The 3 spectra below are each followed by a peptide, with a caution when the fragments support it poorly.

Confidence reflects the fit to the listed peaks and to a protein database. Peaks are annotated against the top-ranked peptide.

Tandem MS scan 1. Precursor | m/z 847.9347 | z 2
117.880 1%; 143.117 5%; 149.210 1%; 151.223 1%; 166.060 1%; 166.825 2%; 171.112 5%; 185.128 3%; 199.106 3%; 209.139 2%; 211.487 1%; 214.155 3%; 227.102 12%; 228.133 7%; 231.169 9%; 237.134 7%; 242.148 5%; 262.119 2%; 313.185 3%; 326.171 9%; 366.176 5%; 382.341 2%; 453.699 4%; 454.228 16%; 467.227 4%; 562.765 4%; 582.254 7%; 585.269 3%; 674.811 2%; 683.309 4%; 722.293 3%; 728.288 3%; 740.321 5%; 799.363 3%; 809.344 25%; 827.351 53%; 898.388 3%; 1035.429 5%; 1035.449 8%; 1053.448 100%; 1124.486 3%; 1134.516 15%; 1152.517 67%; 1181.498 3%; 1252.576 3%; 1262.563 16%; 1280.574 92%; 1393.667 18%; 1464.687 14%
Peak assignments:
143.117 → int. AV-CO
171.112 → int. AV
185.128 → int. IA
199.106 → int. PE-CO
209.139 → a2
214.155 → int. QI-CO
227.102 → int. PE
228.133 → int. VQ
231.169 → y2
237.134 → b2
242.148 → int. QI
313.185 → int. QIA
326.171 → int. PEV
366.176 → b3
453.699 → b9-H2O(2+)
454.228 → int. PEVQ
467.227 → b4
582.254 → b5
740.321 → b7
799.363 → a8
809.344 → b8-H2O
827.351 → b8
1035.429 → b10-H2O
1053.448 → b10
1134.516 → b11-H2O
1152.517 → b11
1252.576 → a12
1262.563 → b12-H2O
1280.574 → b12
1393.667 → b13
1464.687 → b14
Proposed peptide: VHETDTGSPEVQIAVL [0.99]

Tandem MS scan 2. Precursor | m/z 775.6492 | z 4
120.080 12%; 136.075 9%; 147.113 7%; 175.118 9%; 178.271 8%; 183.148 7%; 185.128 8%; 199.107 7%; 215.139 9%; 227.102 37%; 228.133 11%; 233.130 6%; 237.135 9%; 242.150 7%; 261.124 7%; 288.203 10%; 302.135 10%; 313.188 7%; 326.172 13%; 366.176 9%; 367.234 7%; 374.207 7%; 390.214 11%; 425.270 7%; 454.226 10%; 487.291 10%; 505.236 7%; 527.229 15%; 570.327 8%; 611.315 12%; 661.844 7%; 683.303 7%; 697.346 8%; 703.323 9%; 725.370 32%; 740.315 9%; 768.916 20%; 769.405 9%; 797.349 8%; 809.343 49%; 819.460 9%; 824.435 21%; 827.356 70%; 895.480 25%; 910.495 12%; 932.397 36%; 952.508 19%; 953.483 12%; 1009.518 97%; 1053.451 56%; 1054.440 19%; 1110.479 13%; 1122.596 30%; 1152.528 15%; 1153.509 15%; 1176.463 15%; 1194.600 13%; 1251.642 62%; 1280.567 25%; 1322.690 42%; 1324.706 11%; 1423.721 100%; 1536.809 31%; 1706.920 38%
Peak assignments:
175.118 → y1
185.128 → int. IA
199.107 → int. PE-CO
215.139 → int. LT
227.102 → int. PE
228.133 → int. VQ
233.130 → y3-NH3(2+)
237.135 → b2
242.150 → int. QI
288.203 → y2
302.135 → int. TAE
313.188 → int. QIA
326.172 → int. PEV
366.176 → b3
454.226 → int. PEVQ
527.229 → b10(2+)
611.315 → y4
661.844 → y11(2+)
683.303 → b6
697.346 → b13(2+)
725.370 → y5
740.315 → b7
768.916 → y13(2+)
809.343 → b8-H2O
824.435 → y6
827.356 → b8
895.480 → y7
910.495 → y16(2+)
1009.518 → y8
1053.451 → b10
1122.596 → y9
1152.528 → b11
1251.642 → y10
1280.567 → b12
1322.690 → y11
1423.721 → y12
1536.809 → y13
1706.920 → y15
Proposed peptide: VHETDTGSPEVQIAVLTAEINAVNEH[+57.0215]LR [0.60] or VHETDTGSPEVQIAVLTAEINAVNE[+57.0215]HLR [0.25]
The site of the modification is ambiguous.

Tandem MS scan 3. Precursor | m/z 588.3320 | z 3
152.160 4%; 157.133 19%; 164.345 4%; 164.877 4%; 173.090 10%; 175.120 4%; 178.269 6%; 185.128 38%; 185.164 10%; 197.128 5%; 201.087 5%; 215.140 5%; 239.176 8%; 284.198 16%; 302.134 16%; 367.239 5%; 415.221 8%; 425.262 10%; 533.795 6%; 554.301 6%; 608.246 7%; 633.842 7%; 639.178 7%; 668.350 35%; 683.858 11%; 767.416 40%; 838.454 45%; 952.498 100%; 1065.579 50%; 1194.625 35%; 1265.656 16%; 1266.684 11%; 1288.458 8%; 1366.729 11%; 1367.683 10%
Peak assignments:
157.133 → a2
173.090 → int. TA
175.120 → y1
185.128 → b2
197.128 → int. LT-H2O
201.087 → int. AE
215.140 → int. LT
284.198 → b3
302.134 → int. TAE
415.221 → int. LTAE
425.262 → y3
554.301 → y4
668.350 → y5
683.858 → y12(2+)
767.416 → y6
838.454 → y7
952.498 → y8
1065.579 → y9
1194.625 → y10
1265.656 → y11
Proposed peptide: IAVLTAEINAVNEHLR [0.99]

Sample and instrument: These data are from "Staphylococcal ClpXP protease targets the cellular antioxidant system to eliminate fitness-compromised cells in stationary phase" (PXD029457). The sample analysed here came from Staphylococcus aureus. 100 µg protein reduced (DTT), alkylated (iodoacetamide), trypsin digested, C18 cleaned; 500 ng on 50 cm PepMap C18 nanoLC, 155 min gradient; Orbitrap Fusion Lumos DDA, HCD, MS1 120k, MS2 30k. The protein sample was treated with trypsin for digestion. Analysis was carried out on Orbitrap Fusion Lumos.